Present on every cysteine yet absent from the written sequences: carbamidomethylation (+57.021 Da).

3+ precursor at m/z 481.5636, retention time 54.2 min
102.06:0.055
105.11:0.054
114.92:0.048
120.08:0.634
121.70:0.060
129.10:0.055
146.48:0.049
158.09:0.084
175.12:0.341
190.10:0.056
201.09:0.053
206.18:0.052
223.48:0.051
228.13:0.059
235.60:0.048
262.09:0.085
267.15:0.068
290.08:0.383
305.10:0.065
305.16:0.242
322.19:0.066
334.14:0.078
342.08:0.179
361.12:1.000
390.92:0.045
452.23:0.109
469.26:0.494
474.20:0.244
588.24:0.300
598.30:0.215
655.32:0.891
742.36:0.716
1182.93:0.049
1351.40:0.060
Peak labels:
imm. E	102.06
imm. F	120.08
y1-17	158.09
y1	175.12
int(EA)	201.09
int(LN)	228.13
a2	262.09
b2	290.08
y2-17	305.16
y2	322.19
int(GEF)	334.14
b3	361.12
y3-17	452.23
y3	469.26
b4	474.20
b5	588.24
y4	598.30
y5	655.32
y6	742.36
Interpretation: CEALNISGEFFR
Estimated probability: 99%
Modified residues: only the fixed ones
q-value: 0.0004
From protein: 60S ribosomal protein L16 (SMACR_03924, A0A8S9A469)
Protein positions: 39-50
Organism: Sordaria macrospora
Observed mass: 1441.669 Da
Order not fixed by the main ion series: C1-E2

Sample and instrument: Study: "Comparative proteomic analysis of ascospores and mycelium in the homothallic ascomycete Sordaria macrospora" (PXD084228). Sampled organism(s): Sordaria macrospora. Experimental condition: genotype: wild type; medium: SWG medium. Protease used: trypsin. Instrument used: Q Exactive HF. Fragmentation used: HCD.